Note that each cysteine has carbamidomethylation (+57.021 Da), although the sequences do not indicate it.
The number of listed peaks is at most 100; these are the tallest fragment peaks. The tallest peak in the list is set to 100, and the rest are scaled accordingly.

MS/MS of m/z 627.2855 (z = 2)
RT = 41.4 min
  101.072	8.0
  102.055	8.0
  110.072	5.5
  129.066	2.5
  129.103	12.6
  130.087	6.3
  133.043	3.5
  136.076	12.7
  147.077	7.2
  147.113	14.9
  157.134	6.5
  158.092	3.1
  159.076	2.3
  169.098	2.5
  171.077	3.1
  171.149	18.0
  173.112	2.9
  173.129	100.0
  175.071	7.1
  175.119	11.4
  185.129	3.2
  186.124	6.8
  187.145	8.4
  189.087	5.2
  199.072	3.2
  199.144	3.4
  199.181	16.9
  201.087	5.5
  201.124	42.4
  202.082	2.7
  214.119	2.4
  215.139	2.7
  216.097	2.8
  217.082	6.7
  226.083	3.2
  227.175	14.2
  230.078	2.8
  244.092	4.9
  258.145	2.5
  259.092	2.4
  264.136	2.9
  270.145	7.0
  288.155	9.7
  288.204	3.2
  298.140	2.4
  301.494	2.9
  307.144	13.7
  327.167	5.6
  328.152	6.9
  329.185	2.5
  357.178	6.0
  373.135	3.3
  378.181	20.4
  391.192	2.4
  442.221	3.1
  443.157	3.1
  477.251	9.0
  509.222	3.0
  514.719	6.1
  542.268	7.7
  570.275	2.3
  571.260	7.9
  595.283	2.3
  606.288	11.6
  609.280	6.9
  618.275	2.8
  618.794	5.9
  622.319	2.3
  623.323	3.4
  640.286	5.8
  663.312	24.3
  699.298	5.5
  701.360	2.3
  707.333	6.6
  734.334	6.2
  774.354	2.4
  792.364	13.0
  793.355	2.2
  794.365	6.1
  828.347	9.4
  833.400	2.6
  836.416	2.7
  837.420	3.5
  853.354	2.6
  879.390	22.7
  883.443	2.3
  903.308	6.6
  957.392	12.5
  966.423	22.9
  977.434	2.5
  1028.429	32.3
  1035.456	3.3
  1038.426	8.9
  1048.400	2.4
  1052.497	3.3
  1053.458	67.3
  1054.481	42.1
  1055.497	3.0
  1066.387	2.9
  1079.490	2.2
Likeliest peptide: SLSSSEGEVACK
Match probability: 99%
Formula: C49H84N14O22S | Error: -3.3 ppm | Explained intensity: 51% | Backbone bonds with an ion: 10 of 11 | From protein: GTPase-activating Rap/Ran-GAP domain-like protein 3 (GARNL3, Q5ZJY3) | Precursor neutral mass: 1252.556 Da | Specificity: one end was not made by the enzyme | Residues whose order the peaks leave open: S1-L2
Ion assignments:
m/z 147.113: y1 +K
m/z 307.144: y2 +C
m/z 378.181: y3 +A
m/z 477.251: y4 +V
m/z 606.288: y5 +E
m/z 663.312: y6 +G
m/z 792.364: y7 +E
m/z 879.390: y8 +S
m/z 966.423: y9 +S
m/z 1053.458: y10 +S
m/z 201.124: b2 +SL
m/z 288.155: b3 +S
m/z 129.103: y1-H2O
m/z 130.087: y1-NH3
m/z 774.354: y7-H2O
m/z 270.145: b3-H2O
m/z 357.178: b4-H2O
m/z 173.129: a2
m/z 147.077: int(SS-CO)
m/z 175.071: int(SS)
m/z 189.087: int(SE-CO)
m/z 199.072: int(SE-H2O)
m/z 217.082: int(SE)
m/z 102.055: immonium E
m/z 133.043: immonium C(cam)

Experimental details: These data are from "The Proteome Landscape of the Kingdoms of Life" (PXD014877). Sample details: organism: Gallus gallus; fraction: high-pH fraction 7. The protein sample was treated with trypsin for digestion. Fragmentation by HCD; spectra measured on Q Exactive.